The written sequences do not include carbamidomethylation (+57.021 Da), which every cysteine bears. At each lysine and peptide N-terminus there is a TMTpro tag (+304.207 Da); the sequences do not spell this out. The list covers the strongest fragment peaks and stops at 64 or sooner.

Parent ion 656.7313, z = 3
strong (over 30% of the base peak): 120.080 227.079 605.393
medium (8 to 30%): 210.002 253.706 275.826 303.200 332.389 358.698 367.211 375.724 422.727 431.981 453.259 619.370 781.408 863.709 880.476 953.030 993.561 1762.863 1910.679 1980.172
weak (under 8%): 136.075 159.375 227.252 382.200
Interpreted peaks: {"605.393": "y3 +PGK", "303.200": "y3^2+", "781.408": "b4", "880.476": "b5 +V", "993.561": "b6 +L"}
Proposed sequence: M(+15.99)LSEVLLVSAPGK [0.90]
Error: +5.0 ppm
Intensity explained: 30%
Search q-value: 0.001
Species: Rattus norvegicus
Order not fixed by the main ion series: M1-E4, L7-A10, P11-K13

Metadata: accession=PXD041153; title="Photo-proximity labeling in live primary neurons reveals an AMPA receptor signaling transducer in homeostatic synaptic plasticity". Biological source: Rattus norvegicus. Sample conditions: material: primary neurons. The enzyme used for digestion was trypsin. Which instrument? Orbitrap Exploris 480. Charge deconvolution was applied to those fragments whose charge was readable.